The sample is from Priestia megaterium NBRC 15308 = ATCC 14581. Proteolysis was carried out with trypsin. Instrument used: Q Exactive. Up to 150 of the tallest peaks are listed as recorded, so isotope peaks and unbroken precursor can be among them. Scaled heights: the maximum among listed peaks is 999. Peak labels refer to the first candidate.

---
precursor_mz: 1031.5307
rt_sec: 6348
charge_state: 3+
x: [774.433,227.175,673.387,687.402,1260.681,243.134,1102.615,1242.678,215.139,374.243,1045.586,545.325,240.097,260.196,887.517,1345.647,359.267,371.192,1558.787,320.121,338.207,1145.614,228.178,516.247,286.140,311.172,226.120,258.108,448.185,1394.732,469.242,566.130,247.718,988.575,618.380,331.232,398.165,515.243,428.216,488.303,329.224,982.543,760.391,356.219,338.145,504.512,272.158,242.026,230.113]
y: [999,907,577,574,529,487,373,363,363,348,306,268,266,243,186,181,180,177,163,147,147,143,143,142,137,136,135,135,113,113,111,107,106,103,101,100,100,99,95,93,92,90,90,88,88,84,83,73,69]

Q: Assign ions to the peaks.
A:
y2 +LK: 260.196
y3 +V: 359.267
y4 +E: 488.303
y5 +G: 545.325
y7 +GA: 673.387
y8 +T: 774.433
y9 +I: 887.517
y10 +T: 988.575
y11 +G: 1045.586
y12 +G: 1102.615
y14 +GT: 1260.681
b2 +EI: 243.134
b3 +I: 356.219
b6 +EQF: 760.391
b12: 1345.647
y14-H2O: 1242.678
b3-H2O: 338.207
a2: 215.139
int II: 227.175
int TGA: 230.113
int EQ-H2O: 240.097
int EQ: 258.108
int IGT: 272.158
int LDG: 286.140
int FGD: 320.121
int IEQ: 371.192
int QFGD: 448.185
int II iso1: 228.178

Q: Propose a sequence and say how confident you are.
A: EIIEQFGDQLDGFVAGIGTGGTITGAGEVLK
Posterior probability: 99%

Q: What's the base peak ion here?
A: m/z 774.433 is y8: the last 8 residues (TGAGEVLK), charge 1+.

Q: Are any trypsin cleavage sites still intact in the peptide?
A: Zero missed sites.